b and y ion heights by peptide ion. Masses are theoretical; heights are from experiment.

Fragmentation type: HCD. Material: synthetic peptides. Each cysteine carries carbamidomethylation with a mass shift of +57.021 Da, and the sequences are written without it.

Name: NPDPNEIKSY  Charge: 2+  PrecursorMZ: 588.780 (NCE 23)
182.081 [13] = y1
212.103 [51] = b2
269.113 [48] = y2
327.130 [25] = b3
377.193 [1] = y6²⁺
397.208 [36] = y3
424.183 [2] = b4
425.719 [20] = y7²⁺
454.727 [3] = b8²⁺
483.232 [25] = y8²⁺
498.243 [19] = b9²⁺
510.292 [20] = y4
531.759 [100] = y9²⁺
538.226 [1] = b5
639.335 [4] = y5
667.268 [12] = b6
753.378 [4] = y6
780.352 [27] = b7
850.430 [85] = y7
908.447 [21] = b8
965.457 [18] = y8
995.479 [3] = b9
1062.510 [2] = y9

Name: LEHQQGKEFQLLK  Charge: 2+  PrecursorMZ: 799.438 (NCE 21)
147.113 [4] = y1
260.197 [10] = y2
373.281 [6] = y3
380.193 [12] = b3
501.340 [3] = y4
508.251 [11] = b4
609.846 [4] = y10²⁺
613.302 [3] = b10²⁺
636.310 [12] = b5
648.408 [6] = y5
669.844 [24] = b11²⁺
678.375 [100] = y11²⁺
693.331 [2] = b6
726.386 [64] = b12²⁺
742.896 [7] = y12²⁺
777.451 [8] = y6
821.426 [5] = b7
905.545 [2] = y7
950.469 [5] = b8
962.567 [12] = y8
1090.625 [10] = y9
1097.537 [3] = b9
1225.596 [4] = b10
1338.680 [5] = b11
1451.764 [3] = b12

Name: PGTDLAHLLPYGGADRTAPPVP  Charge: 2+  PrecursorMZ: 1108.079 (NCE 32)
215.139 [4] = y2
256.129 [5] = b3
371.156 [7] = b4
409.245 [32] = y4
555.277 [15] = b6
692.336 [29] = b7
737.430 [15] = y7
805.420 [56] = b8
903.960 [6] = b18²⁺
918.504 [63] = b9
1037.537 [5] = y11
1050.547 [22] = b21²⁺
1297.654 [100] = y13
1410.738 [40] = y14
1523.822 [13] = y15